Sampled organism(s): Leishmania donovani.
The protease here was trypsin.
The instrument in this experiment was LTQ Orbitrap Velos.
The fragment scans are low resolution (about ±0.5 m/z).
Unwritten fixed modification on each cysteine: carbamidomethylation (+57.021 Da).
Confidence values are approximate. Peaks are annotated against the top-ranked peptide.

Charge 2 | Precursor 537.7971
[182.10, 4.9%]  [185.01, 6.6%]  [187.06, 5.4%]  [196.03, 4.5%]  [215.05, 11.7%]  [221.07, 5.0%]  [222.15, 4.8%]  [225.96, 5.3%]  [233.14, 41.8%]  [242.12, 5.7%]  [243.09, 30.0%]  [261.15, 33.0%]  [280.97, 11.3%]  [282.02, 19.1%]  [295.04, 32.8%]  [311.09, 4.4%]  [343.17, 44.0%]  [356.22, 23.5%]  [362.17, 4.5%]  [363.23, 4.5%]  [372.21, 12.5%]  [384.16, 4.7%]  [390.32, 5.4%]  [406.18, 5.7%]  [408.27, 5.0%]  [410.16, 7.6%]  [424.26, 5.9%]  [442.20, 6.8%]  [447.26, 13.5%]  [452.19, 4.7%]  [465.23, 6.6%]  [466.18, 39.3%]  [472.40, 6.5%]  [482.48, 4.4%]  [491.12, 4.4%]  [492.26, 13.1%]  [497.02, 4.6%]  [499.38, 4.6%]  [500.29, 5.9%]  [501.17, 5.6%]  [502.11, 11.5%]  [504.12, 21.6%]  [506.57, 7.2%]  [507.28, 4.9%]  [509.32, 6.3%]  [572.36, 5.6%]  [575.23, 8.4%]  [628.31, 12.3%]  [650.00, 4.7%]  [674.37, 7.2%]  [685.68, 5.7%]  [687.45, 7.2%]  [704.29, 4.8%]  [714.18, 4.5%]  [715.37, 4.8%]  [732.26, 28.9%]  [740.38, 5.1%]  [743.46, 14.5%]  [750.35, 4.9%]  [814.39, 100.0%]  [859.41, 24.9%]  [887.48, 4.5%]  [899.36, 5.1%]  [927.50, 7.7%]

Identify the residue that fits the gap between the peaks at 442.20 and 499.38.
A residue mass of 57.02, that of glycine (G), matches the observed gap of 57.18.

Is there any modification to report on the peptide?
No modifications to list.

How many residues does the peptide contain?
It contains 10 residues.

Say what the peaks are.
343.17 y3 +PVK
442.20 y4 +V
499.38 y5 +G
628.31 y6 +E
743.46 y7 +D
372.21 y7^2+
814.39 y8 +A
927.50 y9 +L
261.15 b2 +FL
447.26 b4 +AD
732.26 b7 +EGV
424.26 y4-H2O
243.09 b2-H2O
233.14 a2
704.29 a7

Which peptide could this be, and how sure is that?
FLADEGVPVK (prob. 99%)